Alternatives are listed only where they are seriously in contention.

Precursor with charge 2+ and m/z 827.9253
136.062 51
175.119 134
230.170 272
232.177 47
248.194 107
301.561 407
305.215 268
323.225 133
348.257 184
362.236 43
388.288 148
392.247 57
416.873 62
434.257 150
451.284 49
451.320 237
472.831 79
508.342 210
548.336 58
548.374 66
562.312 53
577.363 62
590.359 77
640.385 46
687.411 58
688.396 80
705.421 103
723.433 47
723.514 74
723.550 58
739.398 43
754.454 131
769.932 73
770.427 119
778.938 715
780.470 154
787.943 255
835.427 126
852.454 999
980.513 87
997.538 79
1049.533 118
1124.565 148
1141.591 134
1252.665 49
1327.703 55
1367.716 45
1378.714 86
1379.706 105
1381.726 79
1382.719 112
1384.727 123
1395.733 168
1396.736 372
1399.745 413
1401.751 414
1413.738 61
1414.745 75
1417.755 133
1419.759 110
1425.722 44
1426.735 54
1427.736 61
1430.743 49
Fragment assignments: 451.320 = y1 +K[TMTpro] | 508.342 = y2 +G | 434.257 = b1 +[TMTpro]-E | 590.359 = b2 +R | 852.454 = b4 +FD | 980.513 = b5 +Q | 577.363 = y3-H3PO4 | 705.421 = y4-H3PO4 | 562.312 = y7-H3PO4++ | 835.427 = b4-NH3 | 1049.533 = b6-H3PO4 | 778.938 = precursor-H3PO4++ | 305.215 = cleaved tag
What it could be:
#1 [TMTpro]-ERFDQS[Phospho]GK[TMTpro] - 99%
Theoretical neutral mass: 1653.8373 Da
Precursor error: -0.7 ppm
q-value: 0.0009
Protein's organism: Mus musculus

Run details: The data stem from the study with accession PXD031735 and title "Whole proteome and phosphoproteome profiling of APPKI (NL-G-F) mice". The biological source of the sample is Mus musculus. The sample: material: brain. The proteins were cleaved with trypsin. Fragmentation was carried out by HCD, with Q Exactive HF as the instrument.